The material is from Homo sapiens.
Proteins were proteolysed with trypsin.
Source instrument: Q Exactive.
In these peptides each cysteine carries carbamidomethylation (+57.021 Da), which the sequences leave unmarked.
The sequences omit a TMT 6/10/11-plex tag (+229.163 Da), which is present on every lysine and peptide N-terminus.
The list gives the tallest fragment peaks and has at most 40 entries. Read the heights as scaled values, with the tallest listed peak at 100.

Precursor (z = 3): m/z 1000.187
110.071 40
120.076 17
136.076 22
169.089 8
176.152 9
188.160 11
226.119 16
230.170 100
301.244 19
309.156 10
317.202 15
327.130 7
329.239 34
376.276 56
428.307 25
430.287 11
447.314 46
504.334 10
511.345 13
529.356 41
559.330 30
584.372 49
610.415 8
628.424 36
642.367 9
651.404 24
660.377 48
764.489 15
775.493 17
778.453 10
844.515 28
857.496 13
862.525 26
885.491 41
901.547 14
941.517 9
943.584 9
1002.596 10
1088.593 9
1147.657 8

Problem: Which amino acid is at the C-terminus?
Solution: K (lysine).

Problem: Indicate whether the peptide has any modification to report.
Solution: No, nothing to report.

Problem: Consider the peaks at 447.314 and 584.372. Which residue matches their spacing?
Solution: Observed difference: 137.058. Matching residue: histidine (H). Residue mass: 137.059.

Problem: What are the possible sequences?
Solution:
1) VVTVFSVADGYSENNVFYGHHAK, probability 99%

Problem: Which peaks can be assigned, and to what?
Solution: immonium H (110.071) | immonium Y (136.076) | tag ion (230.170) | a1 (301.244) | b1 (329.239) | y1 (376.276) | b2 (428.307) | y2-NH3 (430.287) | y2 (447.314) | b3-H2O (511.345) | b3 (529.356) | y3 (584.372) | b4-H2O (610.415) | b4 (628.424) | b5 (775.493) | y5 (778.453) | b6-H2O (844.515) | b6 (862.525) | y6 (941.517) | b7-H2O (943.584) | y7 (1088.593) | b9 (1147.657)

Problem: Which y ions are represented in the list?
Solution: y1, y2, y3, y5, y6 and y7.

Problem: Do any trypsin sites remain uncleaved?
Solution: None.

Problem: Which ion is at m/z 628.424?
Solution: The ion b4 gives the peak at m/z 628.424; it corresponds to the first 4 residues (VVTV), charge 1+.